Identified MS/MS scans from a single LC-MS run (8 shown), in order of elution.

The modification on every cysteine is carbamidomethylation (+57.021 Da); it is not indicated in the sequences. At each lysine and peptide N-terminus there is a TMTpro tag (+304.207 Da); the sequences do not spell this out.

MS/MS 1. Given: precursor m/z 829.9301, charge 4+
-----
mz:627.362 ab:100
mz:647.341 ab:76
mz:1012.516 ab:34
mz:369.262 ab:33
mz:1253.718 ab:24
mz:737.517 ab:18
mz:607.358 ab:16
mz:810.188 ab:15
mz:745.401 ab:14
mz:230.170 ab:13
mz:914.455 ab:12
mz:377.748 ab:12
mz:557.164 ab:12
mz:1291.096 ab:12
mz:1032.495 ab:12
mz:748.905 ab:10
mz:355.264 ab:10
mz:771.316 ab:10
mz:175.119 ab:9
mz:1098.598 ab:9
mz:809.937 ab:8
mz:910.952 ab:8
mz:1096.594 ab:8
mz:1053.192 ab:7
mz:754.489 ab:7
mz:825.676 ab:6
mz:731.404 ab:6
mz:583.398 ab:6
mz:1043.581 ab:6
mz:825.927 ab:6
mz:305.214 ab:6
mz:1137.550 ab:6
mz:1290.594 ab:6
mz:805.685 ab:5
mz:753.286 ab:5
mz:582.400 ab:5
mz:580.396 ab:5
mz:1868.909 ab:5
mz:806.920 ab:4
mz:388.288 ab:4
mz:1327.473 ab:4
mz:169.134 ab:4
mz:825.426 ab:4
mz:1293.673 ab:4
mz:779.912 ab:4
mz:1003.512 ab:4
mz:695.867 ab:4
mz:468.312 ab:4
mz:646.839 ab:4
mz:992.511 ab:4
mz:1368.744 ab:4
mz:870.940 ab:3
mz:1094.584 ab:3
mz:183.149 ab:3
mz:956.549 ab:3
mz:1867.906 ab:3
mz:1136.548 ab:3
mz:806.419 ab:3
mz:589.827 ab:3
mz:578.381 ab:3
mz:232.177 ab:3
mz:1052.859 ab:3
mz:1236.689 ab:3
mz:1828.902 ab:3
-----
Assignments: y1+ = 175.119, y3+ = 754.489, y3++ = 377.748, y5+ = 956.549, y6+ = 1043.581, y8+ = 1253.718, y8++ = 627.362, y9+ = 1368.744, y10++ = 748.905, y11++ = 806.419, y12++ = 870.940, y13++ = 914.455, y15++ = 1012.516, y19++ = 1290.594, b1+ = 737.517, b1++ = 369.262, b3++ = 468.312, b4++ = 589.827, b5+ = 1293.673, b5++ = 647.341, b6++ = 695.867, b7++ = 745.401, b10++ = 910.952, b12++ = 1032.495, y8-NH3+ = 1236.689, y15-H2O++ = 1003.512, b8-H2O++ = 779.912, precursor-H2O++++ = 825.426, precursor-NH3++++ = 825.676, int. PTY[Phospho]D = 557.164, int. PTY[Phospho]DPV = 753.286, intact tag = 305.214, y11++ isotope = 806.920, precursor-NH3++++ isotope = 825.927, y19++ isotope = 1291.096
Leading candidate: KPTY[Phospho]DPVSEDQDPLSSDFKR, probability 0.99
Explained intensity: 73%; Bond coverage: 15 of 19; Protein match: Activated CDC42 kinase 1 (TNK2, Q07912); Location: 515-534; Taxon: Homo sapiens; Measured neutral mass: 3315.691 Da

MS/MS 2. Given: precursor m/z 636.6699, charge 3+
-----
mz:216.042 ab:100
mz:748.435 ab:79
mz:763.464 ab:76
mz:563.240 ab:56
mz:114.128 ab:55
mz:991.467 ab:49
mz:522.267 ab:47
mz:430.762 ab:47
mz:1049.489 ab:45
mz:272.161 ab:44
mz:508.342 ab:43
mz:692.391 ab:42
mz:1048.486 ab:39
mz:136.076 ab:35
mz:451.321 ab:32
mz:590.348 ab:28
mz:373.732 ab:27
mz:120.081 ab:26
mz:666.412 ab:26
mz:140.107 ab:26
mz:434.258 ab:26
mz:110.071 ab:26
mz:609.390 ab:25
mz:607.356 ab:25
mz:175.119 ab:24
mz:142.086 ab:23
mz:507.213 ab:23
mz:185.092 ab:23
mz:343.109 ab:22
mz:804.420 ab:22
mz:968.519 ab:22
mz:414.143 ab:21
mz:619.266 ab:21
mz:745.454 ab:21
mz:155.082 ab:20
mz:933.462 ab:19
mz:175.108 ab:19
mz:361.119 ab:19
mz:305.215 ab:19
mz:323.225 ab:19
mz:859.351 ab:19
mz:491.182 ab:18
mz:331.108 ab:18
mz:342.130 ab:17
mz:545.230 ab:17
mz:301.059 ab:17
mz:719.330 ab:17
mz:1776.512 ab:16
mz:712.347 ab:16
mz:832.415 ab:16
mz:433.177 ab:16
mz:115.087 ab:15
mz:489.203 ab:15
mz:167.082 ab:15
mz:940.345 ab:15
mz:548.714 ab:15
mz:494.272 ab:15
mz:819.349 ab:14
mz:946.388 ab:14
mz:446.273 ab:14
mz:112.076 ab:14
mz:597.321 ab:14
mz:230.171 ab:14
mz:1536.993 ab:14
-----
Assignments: y1+ = 451.321, y2+ = 508.342, y3+ = 609.390, y4+ = 666.412, y5+ = 763.464, y6++ = 430.762, b2+ = 522.267, b4+ = 748.435, b5+ = 991.467, b6+ = 1048.486, y5-H2O+ = 745.454, a2+ = 494.272, a3+ = 607.356, int. LY[Phospho]G = 414.143, immonium Y = 136.076, immonium Y(ph) = 216.042, intact tag = 305.215, b6+ isotope = 1049.489
Leading candidate: GCLLY[Phospho]GPPGTGK, probability 0.99
Explained intensity: 43%; Bond coverage: 9 of 11; Protein match: 26S proteasome regulatory subunit 10B (PSMC6, P62333); Location: 169-180; Taxon: Homo sapiens; Measured neutral mass: 1906.988 Da

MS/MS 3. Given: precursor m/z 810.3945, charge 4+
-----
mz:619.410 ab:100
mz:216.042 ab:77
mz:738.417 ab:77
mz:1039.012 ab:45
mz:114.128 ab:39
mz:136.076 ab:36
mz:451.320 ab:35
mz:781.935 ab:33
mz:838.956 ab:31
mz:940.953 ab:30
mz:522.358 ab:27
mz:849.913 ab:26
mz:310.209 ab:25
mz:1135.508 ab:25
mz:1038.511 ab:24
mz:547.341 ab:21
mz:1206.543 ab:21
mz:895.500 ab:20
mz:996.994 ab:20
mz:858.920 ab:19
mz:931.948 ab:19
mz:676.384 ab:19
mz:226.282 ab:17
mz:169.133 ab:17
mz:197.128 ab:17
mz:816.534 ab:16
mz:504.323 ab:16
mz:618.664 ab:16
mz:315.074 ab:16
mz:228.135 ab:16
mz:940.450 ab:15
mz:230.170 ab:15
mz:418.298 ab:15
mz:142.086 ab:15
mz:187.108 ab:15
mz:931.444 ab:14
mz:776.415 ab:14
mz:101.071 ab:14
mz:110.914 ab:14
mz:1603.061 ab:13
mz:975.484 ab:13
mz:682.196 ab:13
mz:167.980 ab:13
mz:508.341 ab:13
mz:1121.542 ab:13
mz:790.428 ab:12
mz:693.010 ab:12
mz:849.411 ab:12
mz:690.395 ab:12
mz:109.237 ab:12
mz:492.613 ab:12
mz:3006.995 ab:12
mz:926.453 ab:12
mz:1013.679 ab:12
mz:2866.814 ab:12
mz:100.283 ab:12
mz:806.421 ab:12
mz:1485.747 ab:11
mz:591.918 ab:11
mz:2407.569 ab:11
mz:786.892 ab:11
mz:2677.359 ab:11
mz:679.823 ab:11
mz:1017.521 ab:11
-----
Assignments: y10++ = 738.417, y10+++ = 492.613, y11++ = 781.935, y12++ = 838.956, y13++ = 895.500, b1+ = 418.298, b2+ = 547.341, b3+ = 676.384, b4+ = 790.428, b7+ = 1135.508, b8+ = 1206.543, immonium Y = 136.076, immonium Y(ph) = 216.042
Leading candidate: LEENDDDAY[Phospho]LNSPWADNTALKR, probability 0.90
Explained intensity: 30%; Bond coverage: 10 of 21; Protein match: Cilia- and flagella-associated protein 298 (CFAP298, P57076); Location: 256-277; Taxon: Homo sapiens; Measured neutral mass: 3237.549 Da

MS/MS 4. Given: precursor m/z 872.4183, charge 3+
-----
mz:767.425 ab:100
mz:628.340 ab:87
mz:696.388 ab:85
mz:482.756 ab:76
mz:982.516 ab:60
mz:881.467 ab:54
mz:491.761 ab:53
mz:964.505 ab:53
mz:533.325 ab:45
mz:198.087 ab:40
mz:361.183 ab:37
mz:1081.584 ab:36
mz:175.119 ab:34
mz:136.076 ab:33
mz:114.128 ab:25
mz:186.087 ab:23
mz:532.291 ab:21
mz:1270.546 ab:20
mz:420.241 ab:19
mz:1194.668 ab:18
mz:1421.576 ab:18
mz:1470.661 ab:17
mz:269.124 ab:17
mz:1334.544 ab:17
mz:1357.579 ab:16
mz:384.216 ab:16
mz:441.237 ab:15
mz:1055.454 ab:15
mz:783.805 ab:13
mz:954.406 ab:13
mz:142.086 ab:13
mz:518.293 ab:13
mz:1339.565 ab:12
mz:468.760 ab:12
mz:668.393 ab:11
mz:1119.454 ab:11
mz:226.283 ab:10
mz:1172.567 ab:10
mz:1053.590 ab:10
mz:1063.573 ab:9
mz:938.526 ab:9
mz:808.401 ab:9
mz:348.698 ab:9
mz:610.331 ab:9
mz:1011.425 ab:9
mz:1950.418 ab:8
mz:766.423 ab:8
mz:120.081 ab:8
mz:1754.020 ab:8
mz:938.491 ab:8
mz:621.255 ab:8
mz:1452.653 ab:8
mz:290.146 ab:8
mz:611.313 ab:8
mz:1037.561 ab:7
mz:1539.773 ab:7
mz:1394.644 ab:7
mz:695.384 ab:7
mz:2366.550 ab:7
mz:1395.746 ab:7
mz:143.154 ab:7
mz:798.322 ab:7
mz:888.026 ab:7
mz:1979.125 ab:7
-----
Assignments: y1+ = 175.119, y2+ = 290.146, y3+ = 361.183, y6+ = 628.340, y9+ = 1119.454, y12+ = 1334.544, y13+ = 1421.576, b1+ = 420.241, b2+ = 533.325, b3+ = 696.388, b4+ = 767.425, b5+ = 881.467, b6+ = 982.516, b7+ = 1081.584, b8+ = 1194.668, b11+ = 1395.746, y6-H2O+ = 610.331, y6-NH3+ = 611.313, y8-CH4SO+ = 954.406, y9-CH4SO+ = 1055.454, y12-CH4SO+ = 1270.546, y13-CH4SO+ = 1357.579, y14-CH4SO+ = 1470.661, b6-H2O+ = 964.505, b7-H2O+ = 1063.573, a3+ = 668.393, a7+ = 1053.590, int. AN = 186.087, immonium Y = 136.076
Leading candidate: DLYANTVLSGGTTM[Oxidation]Y[Phospho]PGIADR, probability 0.98
Explained intensity: 63%; Bond coverage: 15 of 20; Measured neutral mass: 2614.233 Da

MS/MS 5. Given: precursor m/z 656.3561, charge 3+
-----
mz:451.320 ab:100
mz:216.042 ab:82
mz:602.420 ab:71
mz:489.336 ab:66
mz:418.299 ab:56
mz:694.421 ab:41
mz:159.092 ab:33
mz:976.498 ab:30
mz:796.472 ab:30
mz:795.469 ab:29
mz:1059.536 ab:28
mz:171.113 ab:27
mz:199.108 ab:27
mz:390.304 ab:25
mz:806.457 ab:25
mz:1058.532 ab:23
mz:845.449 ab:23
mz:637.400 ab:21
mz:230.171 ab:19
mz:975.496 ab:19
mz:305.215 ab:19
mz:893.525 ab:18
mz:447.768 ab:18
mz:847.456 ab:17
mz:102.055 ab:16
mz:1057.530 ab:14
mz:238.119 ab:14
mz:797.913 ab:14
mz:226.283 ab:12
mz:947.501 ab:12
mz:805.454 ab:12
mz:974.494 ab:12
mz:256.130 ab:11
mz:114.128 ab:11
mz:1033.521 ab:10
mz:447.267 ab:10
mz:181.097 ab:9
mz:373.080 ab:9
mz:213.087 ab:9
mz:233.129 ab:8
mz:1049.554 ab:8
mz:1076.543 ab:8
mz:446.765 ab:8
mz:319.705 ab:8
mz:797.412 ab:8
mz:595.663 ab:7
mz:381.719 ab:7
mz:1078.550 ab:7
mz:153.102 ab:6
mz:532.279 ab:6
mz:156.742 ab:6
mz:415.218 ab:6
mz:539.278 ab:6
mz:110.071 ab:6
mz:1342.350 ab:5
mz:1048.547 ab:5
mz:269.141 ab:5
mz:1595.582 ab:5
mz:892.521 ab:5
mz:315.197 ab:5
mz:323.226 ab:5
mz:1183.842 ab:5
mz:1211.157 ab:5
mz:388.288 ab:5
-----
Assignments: y1+ = 451.320, y2+ = 637.400, y3+ = 694.421, y4+ = 795.469, y5+ = 892.521, y5++ = 446.765, b1+ = 418.299, b2+ = 489.336, b3+ = 602.420, b4+ = 845.449, b5+ = 974.494, b6-H2O+ = 1057.530, a1+ = 390.304, int. TP-CO = 171.113, int. TP-H2O = 181.097, int. TP = 199.108, int. PTG-H2O = 238.119, int. PTG = 256.130, int. Y[Phospho]E = 373.080, immonium E = 102.055, immonium W = 159.092, immonium Y(ph) = 216.042, intact tag = 305.215
Leading candidate: IALY[Phospho]ETPTGWK, probability 0.99
Explained intensity: 61%; Bond coverage: 10 of 10; Protein match: Phosphoglucomutase-1 (PGM1, P36871); Location: 350-360; Taxon: Homo sapiens; Measured neutral mass: 1966.046 Da

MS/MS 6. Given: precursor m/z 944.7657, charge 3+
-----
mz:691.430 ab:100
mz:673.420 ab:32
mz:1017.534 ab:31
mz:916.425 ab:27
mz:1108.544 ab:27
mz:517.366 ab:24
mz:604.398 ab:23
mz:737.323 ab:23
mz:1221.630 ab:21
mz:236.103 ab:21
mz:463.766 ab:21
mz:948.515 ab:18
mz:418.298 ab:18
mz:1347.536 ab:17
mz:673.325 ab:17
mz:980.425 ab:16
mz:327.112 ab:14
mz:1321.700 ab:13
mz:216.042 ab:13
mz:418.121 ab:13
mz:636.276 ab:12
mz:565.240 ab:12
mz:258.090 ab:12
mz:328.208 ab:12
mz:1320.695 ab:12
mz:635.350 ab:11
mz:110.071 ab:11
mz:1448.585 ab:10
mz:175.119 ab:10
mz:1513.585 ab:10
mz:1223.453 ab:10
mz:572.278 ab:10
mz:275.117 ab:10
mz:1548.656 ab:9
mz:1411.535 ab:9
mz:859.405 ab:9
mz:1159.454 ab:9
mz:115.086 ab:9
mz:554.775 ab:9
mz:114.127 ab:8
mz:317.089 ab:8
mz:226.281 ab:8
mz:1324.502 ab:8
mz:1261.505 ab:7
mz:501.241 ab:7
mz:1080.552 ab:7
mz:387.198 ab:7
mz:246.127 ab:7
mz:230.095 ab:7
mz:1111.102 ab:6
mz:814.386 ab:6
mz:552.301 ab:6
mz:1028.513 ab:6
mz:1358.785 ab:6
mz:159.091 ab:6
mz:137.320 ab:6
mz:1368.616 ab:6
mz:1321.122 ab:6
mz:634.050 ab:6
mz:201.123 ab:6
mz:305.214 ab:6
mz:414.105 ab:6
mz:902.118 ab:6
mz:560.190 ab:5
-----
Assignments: y1+ = 175.119, y4+ = 565.240, y5+ = 636.276, y6+ = 737.323, y8+ = 980.425, y9+ = 1223.453, y10+ = 1324.502, y11+ = 1411.535, b1+ = 418.298, b2+ = 517.366, b3+ = 604.398, b4+ = 691.430, b6+ = 948.515, b7+ = 1108.544, b8+ = 1221.630, b9+ = 1320.695, y3-CH4SO+ = 387.198, y4-CH4SO+ = 501.241, y5-CH4SO+ = 572.278, y6-CH4SO+ = 673.325, y7-CH4SO+ = 859.405, y8-CH4SO+ = 916.425, y9-CH4SO+ = 1159.454, y11-CH4SO+ = 1347.536, y12-CH4SO+ = 1448.585, b4-H2O+ = 673.420, a7+ = 1080.552, int. VT = 201.123, int. PC-CO = 230.095, int. PC = 258.090, int. PCC = 418.121, immonium W = 159.091, immonium Y(ph) = 216.042, intact tag = 305.214, b9+ isotope = 1321.700
Leading candidate: LVSSPCCIVTSTY[Phospho]GWTANM[Oxidation]ER, probability 0.99
Explained intensity: 67%; Bond coverage: 16 of 20; Protein match: Heat shock protein HSP 90-beta (HSP90AB1, P08238); Location: 584-604; Taxon: Homo sapiens; Measured neutral mass: 2831.275 Da

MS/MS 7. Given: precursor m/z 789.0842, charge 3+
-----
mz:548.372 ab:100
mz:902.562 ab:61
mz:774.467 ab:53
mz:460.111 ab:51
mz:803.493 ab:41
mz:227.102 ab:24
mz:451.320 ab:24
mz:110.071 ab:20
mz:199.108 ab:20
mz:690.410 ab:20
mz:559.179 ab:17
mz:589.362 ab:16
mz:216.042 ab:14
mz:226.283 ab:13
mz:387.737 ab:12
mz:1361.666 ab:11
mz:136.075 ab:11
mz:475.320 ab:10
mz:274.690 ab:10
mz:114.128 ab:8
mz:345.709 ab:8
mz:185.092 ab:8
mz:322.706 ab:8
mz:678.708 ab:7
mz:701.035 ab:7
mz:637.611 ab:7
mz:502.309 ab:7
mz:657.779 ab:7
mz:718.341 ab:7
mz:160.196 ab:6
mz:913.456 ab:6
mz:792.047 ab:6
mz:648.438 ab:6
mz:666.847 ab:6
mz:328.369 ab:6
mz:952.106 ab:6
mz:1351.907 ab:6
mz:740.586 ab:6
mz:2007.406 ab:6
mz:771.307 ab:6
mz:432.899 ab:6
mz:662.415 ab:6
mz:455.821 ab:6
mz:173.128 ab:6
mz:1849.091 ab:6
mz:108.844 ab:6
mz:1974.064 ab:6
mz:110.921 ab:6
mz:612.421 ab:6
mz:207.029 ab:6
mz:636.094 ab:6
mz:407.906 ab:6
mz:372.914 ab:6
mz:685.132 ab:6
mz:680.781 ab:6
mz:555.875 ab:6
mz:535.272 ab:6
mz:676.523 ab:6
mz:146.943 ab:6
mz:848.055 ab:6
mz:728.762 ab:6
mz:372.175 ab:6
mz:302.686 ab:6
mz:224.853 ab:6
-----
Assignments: y1+ = 451.320, y2+ = 548.372, y2++ = 274.690, y4+ = 774.467, y4++ = 387.737, b2+ = 475.320, b3+ = 589.362, b4+ = 690.410, b5+ = 803.493, b6+ = 902.562, b9+ = 1361.666, a4+ = 662.415, int. PE-CO = 199.108, int. PE = 227.102, int. TY[Phospho]D = 460.111, int. VTY[Phospho]D = 559.179, immonium Y = 136.075, immonium Y(ph) = 216.042
Leading candidate: GINTLVTY[Phospho]DMVPEPK, probability 0.99
Explained intensity: 62%; Bond coverage: 9 of 14; Protein match: Cytochrome c oxidase subunit 5A, mitochondrial (COX5A, P20674); Location: 73-87; Taxon: Homo sapiens; Measured neutral mass: 2364.231 Da

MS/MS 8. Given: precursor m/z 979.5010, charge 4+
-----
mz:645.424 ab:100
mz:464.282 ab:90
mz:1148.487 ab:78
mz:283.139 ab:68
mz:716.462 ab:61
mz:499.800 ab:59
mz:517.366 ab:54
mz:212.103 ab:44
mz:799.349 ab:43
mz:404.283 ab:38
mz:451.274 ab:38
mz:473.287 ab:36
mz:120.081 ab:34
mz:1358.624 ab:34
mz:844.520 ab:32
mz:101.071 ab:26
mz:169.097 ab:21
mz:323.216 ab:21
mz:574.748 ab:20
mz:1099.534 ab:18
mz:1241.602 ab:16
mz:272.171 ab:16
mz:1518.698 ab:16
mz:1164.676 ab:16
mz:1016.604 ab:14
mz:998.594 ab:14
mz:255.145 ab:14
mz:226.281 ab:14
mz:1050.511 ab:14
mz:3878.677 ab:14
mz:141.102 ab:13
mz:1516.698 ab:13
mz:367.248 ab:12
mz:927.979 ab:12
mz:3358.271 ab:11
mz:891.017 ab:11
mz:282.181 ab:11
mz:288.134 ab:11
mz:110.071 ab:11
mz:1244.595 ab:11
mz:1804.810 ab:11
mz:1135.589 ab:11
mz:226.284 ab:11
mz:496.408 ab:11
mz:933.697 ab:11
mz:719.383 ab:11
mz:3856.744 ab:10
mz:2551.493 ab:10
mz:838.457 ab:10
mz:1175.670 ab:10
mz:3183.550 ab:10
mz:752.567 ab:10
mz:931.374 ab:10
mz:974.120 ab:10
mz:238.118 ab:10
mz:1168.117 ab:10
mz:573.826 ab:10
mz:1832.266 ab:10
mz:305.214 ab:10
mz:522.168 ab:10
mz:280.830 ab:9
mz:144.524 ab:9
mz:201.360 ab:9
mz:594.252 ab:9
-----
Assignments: y2+ = 272.171, y6+ = 799.349, y9+ = 1148.487, y9++ = 574.748, y11+ = 1358.624, y13+ = 1516.698, y20++ = 1099.534, b1+ = 404.283, b2+ = 517.366, b3+ = 645.424, b4+ = 716.462, b5+ = 844.520, b7+ = 1016.604, y2-NH3+ = 255.145, b7-H2O+ = 998.594, int. PA-CO = 141.102, int. PA = 169.097, int. NP = 212.103, int. PAI = 282.181, int. ANP = 283.139, immonium Q = 101.071, immonium H = 110.071, immonium F = 120.081, intact tag = 305.214
Leading candidate: VIQAQTAFSANPANPAILSEASAPIPHDGNLY[Phospho]PR, probability 0.90
Explained intensity: 56%; Bond coverage: 12 of 33; Protein match: Syntenin-1 (SDCBP, O00560); Location: 15-48; Taxon: Homo sapiens; Measured neutral mass: 3913.975 Da

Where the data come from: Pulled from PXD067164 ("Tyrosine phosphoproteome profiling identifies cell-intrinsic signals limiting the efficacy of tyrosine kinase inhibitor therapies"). Sample origin: Homo sapiens. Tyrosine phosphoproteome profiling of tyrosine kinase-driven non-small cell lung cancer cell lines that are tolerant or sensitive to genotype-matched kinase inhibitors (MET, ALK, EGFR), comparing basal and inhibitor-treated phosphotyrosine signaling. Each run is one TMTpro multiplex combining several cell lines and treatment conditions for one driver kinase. The sample: material: cultured cancer cells; medium: RPMI-1640 with 10% FBS; extract: phosphotyrosine peptide immunoprecipitation then Fe-NTA enrichment. Digestion was done with trypsin. Acquired on Orbitrap Exploris 480 with HCD.